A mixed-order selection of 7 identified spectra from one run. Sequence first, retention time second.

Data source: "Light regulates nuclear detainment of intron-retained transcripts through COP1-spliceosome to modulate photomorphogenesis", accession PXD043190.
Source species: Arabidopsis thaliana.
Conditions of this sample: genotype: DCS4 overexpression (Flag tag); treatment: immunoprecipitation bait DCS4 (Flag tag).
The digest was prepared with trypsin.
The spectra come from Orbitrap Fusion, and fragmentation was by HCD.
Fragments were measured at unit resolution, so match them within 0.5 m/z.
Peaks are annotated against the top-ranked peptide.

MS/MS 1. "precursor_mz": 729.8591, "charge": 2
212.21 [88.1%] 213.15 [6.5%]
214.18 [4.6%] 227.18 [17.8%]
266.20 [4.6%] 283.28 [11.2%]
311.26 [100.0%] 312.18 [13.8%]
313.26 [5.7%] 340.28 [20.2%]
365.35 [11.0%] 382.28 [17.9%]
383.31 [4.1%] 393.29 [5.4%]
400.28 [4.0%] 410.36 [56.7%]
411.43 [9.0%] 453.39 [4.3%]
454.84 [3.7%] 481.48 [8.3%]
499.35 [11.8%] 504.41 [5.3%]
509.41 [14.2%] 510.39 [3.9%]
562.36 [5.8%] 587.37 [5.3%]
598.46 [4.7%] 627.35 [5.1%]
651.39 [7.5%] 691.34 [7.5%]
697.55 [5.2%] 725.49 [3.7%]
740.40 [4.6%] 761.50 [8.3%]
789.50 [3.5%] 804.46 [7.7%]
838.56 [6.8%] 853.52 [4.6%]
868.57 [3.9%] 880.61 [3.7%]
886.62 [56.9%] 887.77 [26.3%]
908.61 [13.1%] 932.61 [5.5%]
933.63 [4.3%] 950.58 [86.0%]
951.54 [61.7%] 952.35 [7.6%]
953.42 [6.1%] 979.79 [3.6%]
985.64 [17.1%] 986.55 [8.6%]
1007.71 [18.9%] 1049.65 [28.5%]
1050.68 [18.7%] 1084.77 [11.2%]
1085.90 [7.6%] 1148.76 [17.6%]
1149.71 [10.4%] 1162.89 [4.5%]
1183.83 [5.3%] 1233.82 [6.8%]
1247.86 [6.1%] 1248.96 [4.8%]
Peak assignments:
212.21: b2
283.28: a3
311.26: b3
382.28: a4
393.29: b4-NH3
410.36: b4
411.43: b4 13C
481.48: a5
504.41: y4
509.41: b5
510.39: b5 13C
651.39: y5
853.52: y7
932.61: y8-H2O
950.58: y8
951.54: y8 13C
1049.65: y9
1050.68: y9 13C
1148.76: y10
1149.71: y10 13C
1247.86: y11
1248.96: y11 13C
Proposed peptides:
1. PNVVVPSDM[Oxidation]DELK - 99%
RT: 65.8 min

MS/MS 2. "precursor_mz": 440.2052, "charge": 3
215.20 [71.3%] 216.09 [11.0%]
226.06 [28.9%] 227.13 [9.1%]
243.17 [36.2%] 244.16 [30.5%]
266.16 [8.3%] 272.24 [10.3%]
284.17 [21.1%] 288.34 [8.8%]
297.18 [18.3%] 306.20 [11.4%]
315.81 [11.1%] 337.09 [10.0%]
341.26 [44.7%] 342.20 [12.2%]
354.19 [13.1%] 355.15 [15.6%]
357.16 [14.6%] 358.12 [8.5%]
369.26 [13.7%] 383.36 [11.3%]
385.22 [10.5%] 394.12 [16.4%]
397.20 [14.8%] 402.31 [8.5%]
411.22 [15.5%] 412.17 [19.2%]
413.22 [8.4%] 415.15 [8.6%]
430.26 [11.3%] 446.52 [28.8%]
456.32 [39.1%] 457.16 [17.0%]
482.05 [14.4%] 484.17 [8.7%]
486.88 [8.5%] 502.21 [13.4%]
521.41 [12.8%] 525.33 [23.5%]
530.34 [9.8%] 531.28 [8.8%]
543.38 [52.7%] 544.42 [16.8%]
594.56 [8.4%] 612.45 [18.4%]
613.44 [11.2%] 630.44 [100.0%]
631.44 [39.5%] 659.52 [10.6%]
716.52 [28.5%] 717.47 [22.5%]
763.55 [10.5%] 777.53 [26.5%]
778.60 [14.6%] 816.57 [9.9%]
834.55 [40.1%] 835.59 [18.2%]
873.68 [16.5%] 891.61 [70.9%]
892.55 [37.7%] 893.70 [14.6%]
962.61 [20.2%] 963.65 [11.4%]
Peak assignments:
215.20: a2
243.17: b2
284.17: y2
315.81: y6 2+
341.26: y3
446.52: y9 2+
456.32: y4
482.05: y10 2+
525.33: y5-H2O or b6-NH3
543.38: y5
544.42: y5 13C
630.44: y6
631.44: y6 13C
777.53: y7
778.60: y7 13C
834.55: y8
835.59: y8 13C
891.61: y9
892.55: y9 13C
962.61: y10
963.65: y10 13C
Proposed peptides:
1. IENAGGFSSDGHK - 99%
RT: 23.6 min

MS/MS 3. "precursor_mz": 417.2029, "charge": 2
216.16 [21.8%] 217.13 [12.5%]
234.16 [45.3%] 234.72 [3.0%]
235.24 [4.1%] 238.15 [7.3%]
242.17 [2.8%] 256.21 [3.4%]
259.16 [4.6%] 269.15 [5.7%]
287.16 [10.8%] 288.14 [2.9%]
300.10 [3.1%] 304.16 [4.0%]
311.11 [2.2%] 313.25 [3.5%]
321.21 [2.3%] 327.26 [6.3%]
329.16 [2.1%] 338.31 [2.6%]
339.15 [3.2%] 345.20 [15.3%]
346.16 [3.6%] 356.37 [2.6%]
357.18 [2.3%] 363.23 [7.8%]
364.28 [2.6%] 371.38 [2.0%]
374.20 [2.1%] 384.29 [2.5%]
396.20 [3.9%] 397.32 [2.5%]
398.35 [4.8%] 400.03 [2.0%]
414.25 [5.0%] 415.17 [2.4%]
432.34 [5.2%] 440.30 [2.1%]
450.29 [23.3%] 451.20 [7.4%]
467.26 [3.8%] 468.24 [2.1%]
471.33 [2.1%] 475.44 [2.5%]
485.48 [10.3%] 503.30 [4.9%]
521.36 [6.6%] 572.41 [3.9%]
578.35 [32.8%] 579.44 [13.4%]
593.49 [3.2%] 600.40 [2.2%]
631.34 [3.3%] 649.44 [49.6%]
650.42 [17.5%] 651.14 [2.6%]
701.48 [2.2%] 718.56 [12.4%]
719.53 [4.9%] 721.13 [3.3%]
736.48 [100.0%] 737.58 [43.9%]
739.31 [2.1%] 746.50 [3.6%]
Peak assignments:
216.16: y2-H2O
234.16: y2
238.15: b3-H2O
256.21: b3
313.25: b4
345.20: y3-H2O
363.23: y3
364.28: y3 13C
384.29: b5
450.29: y4
451.20: y4 13C
471.33: b6
503.30: y5-H2O
521.36: y5
578.35: y6
579.44: y6 13C
600.40: b7
631.34: y7-H2O
649.44: y7
650.42: y7 13C
736.48: y8
737.58: y8 13C
Proposed peptides:
1. PSAGASESK - 99%
RT: 42.8 min

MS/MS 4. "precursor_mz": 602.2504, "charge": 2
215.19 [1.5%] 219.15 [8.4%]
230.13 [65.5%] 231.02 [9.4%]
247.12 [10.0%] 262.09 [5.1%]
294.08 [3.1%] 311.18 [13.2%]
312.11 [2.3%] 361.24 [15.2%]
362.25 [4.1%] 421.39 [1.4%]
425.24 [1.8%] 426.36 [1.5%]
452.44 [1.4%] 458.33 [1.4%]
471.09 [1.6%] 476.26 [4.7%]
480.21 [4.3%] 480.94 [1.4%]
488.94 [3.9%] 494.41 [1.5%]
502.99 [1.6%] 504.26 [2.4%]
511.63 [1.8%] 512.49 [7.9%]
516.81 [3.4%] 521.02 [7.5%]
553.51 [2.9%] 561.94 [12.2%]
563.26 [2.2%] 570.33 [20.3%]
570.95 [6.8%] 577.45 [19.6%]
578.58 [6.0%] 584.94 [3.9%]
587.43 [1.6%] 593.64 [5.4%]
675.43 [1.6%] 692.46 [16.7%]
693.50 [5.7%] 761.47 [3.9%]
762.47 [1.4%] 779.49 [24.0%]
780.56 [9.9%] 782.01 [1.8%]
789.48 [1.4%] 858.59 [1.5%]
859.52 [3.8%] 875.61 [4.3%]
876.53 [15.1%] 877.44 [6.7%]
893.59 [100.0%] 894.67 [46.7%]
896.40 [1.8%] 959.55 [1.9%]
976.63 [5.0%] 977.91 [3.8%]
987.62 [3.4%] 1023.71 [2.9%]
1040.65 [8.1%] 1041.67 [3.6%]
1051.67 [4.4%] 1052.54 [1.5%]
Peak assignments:
311.18: b2
361.24: y3
362.25: y3 13C
476.26: y4
521.02: y9 2+
577.45: y5
578.58: y5 13C
692.46: y6
693.50: y6 13C
761.47: y7-H2O
779.49: y7
780.56: y7 13C
875.61: y8-H2O
876.53: y8-NH3
877.44: y8-NH3 13C
893.59: y8
894.67: y8 13C
1040.65: y9
1041.67: y9 13C
Proposed peptides:
1. YM[Oxidation]NSDTDSVR - 99%
RT: 21.6 min

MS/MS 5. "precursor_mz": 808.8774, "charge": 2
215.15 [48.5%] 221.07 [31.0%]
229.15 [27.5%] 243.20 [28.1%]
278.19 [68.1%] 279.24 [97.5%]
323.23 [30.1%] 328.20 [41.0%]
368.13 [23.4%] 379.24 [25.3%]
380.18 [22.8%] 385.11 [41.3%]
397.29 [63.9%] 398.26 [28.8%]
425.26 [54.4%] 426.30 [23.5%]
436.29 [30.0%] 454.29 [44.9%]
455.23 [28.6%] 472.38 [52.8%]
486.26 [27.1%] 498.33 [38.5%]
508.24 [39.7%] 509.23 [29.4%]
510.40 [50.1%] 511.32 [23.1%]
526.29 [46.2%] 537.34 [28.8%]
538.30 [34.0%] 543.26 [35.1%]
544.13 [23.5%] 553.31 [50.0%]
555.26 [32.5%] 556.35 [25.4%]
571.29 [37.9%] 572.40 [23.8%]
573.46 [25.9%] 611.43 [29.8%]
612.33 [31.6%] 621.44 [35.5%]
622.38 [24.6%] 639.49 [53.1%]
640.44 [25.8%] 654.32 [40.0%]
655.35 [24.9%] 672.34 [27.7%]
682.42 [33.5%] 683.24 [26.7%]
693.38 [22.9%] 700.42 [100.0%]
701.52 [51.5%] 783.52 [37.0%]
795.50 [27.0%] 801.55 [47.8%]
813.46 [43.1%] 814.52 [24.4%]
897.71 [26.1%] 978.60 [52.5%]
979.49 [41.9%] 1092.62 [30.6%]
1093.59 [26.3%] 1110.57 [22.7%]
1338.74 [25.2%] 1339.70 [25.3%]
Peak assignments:
221.07: b2
278.19: b3
279.24: y2
397.29: a4
425.26: b4
538.30: b5
611.43: a6
621.44: b6-H2O
639.49: b6
640.44: b6 13C
978.60: y9
979.49: y9 13C
1110.57: b11
1338.74: b13
1339.70: y12
Proposed peptides:
1. GYGFITPDDGSVELF - 99%
RT: 76.6 min

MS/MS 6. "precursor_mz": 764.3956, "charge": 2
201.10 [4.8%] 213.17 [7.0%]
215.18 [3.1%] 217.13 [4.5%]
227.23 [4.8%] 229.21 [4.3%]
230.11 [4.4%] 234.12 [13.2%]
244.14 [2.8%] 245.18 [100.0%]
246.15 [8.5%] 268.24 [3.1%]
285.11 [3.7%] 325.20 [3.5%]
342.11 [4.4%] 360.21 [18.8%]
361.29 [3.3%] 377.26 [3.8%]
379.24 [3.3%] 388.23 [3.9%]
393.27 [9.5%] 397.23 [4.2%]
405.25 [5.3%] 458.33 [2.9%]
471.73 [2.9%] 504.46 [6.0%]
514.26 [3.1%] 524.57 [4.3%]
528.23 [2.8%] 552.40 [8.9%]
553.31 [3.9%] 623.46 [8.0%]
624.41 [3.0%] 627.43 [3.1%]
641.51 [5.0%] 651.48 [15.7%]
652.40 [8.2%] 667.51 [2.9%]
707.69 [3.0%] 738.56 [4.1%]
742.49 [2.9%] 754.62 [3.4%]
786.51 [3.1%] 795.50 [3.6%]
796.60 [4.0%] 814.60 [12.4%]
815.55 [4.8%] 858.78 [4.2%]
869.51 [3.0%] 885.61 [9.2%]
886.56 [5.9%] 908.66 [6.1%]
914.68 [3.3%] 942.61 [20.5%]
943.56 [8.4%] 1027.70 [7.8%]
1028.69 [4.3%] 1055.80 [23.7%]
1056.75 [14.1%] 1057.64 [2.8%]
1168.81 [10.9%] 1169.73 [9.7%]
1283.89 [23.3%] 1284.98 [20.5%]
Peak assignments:
217.13: a2
245.18: y2 or b2
360.21: y3
361.29: y3 13C
397.23: b4-H2O
524.57: a5
552.40: b5
553.31: b5 13C
623.46: a6
651.48: b6
652.40: b6 13C
786.51: a7
796.60: b7-H2O
814.60: b7
815.55: b7 13C
885.61: b8
886.56: b8 13C
914.68: a9
942.61: b9
943.56: b9 13C
1027.70: a10
1055.80: b10
1056.75: b10 13C
1168.81: b11
1169.73: b11 13C
1283.89: b12 or y12
Proposed peptides:
1. FPGLHVYAGIIDPE - 99%
RT: 64.6 min

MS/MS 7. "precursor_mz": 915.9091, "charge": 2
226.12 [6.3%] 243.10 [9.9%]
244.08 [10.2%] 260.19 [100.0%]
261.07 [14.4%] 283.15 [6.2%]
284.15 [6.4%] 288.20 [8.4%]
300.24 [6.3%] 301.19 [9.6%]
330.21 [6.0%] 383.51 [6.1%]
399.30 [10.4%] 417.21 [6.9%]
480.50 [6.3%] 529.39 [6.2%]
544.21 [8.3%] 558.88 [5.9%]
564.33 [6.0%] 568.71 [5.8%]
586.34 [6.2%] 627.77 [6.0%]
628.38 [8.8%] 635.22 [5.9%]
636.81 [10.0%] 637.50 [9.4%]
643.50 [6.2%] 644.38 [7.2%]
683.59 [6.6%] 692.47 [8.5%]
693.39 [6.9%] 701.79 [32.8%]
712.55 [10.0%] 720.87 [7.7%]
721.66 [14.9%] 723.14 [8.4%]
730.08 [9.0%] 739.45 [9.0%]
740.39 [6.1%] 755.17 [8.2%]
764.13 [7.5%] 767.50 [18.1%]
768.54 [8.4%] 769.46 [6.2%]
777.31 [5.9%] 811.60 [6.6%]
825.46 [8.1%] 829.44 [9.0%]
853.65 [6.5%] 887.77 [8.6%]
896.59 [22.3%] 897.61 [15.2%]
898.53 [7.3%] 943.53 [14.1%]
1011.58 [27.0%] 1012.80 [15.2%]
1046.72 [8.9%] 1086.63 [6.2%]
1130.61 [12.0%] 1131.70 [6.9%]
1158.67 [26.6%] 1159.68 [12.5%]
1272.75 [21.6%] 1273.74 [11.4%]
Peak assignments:
260.19: a3 or y2
288.20: b3
399.30: b4-H2O
417.21: b4
730.08: b13 2+
739.45: a7
767.50: b7
768.54: b7 13C
896.59: b8
897.61: b8 13C
1011.58: b9
1046.72: y9-H2O
1130.61: a10
1158.67: b10
1159.68: b10 13C
1272.75: b11
1273.74: b11 13C
Proposed peptides:
1. DATEVNHEDFNEGIIQ - 99%
RT: 48.2 min